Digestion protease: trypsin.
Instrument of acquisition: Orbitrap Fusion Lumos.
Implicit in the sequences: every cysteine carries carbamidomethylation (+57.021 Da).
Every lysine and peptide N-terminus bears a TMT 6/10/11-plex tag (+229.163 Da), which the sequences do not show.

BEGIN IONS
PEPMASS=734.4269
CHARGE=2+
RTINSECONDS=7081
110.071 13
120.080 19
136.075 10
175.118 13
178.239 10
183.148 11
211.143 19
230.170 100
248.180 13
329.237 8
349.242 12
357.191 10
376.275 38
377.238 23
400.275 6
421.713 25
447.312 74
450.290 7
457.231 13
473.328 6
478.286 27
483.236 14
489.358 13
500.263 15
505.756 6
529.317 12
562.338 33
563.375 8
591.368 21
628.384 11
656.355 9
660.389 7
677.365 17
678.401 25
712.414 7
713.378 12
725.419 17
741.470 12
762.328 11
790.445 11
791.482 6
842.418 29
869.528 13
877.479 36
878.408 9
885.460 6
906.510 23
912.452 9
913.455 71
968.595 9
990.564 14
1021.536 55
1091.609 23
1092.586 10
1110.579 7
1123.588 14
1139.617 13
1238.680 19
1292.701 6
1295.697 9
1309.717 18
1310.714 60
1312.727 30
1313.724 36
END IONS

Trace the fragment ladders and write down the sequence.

The precursor's neutral mass is 1466.839 Da, given m/z 734.4269 and charge 2+.

With water plus a proton (19.018) as the starting point, the y ladder from the C-terminus reads:
y1 376.275: +357.257 = K(+229.16)
y2 447.312: +71.037 = A
y3 562.338: +115.026 = perhaps D
y4 677.365: +115.027 = D
y5 790.445: +113.080 = L/I
y6 877.479: +87.034 = S
y7 990.564: +113.085 = L/I
y8 1091.609: +101.045 = T
Gap between the last y ion and the whole peptide (MH+): 376.24 = F with the terminal +229.16

b series, read from the N-terminus, starting from a proton (1.007):
b1 377.238: +376.231 = F with the terminal +229.16
b2 478.286: +101.048 = T
b3 591.368: +113.082 = L/I
b4 678.401: +87.033 = S
b5 791.482: +113.081 = L/I
b6 906.510: +115.028 = D
b7 1021.536: +115.026 = perhaps D
Remaining mass between the last b ion and MH+ - H2O: 428.30 = maybe A + K(+229.16); order not shown

These singly charged ions give only part of the sequence: FTLSLD(115.026 Da)AK. I and L are not distinguished.

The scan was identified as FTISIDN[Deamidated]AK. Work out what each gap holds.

115.026 Da is N[Deamidated], whose residues add up to 115.027.
Its calculated mass is 1466.839 Da, and the precursor gives 1466.839.

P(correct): 0.99
Assigned peaks:
y1+	376.275
y2+	447.312
y3+	562.338
y4+	677.365
y5+	790.445
y6+	877.479
y7+	990.564
y8+	1091.609
b1+	377.238
b2+	478.286
b3+	591.368
b4+	678.401
b5+	791.482
b6+	906.510
b7+	1021.536
b4-H2O+	660.389
a1+	349.242
a2+	450.290
a3+	563.375
parent-H2O++	725.419
Imm-F	120.080
cleaved tag	230.170